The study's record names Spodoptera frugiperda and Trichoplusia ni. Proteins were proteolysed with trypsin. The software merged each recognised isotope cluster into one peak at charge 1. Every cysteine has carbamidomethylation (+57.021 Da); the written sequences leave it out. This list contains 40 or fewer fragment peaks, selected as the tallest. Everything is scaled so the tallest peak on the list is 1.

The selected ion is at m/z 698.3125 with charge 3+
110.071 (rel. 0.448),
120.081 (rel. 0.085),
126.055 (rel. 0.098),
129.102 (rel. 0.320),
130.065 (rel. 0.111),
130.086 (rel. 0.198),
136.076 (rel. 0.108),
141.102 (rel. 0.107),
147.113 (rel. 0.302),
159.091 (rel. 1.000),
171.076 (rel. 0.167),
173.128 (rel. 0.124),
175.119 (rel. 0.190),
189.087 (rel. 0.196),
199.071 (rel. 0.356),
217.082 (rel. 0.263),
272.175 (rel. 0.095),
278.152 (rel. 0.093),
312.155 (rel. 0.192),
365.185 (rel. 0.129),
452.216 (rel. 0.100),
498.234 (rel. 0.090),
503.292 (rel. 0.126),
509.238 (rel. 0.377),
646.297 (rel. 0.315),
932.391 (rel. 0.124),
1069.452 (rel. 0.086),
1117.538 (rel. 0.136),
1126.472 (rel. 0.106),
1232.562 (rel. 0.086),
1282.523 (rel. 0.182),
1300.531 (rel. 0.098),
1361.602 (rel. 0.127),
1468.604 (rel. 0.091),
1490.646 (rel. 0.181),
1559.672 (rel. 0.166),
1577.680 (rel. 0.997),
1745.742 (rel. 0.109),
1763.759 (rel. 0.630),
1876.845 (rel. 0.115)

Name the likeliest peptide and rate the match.
* ESLWSEEDRDSIHGSSMK, probability 99%

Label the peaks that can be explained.
147.113 -> y1, 278.152 -> y2, 365.185 -> y3, 452.216 -> y4, 509.238 -> y5, 646.297 -> y6, 1117.538 -> y10, 1232.562 -> y11, 1361.602 -> y12, 1490.646 -> y13, 1577.680 -> y14, 1763.759 -> y15, 1876.845 -> y16, 217.082 -> b2, 129.102 -> y1-H2O, 130.086 -> y1-NH3, 1559.672 -> y14-H2O, 1745.742 -> y15-H2O, 199.071 -> b2-H2O, 312.155 -> b3-H2O, 498.234 -> b4-H2O, 189.087 -> a2, 110.071 -> H immonium, 159.091 -> W immonium

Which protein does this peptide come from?
SFRICE_029937 (SFRICE_029937, A0A2H1WKZ3, Spodoptera frugiperda), residues 188 to 205.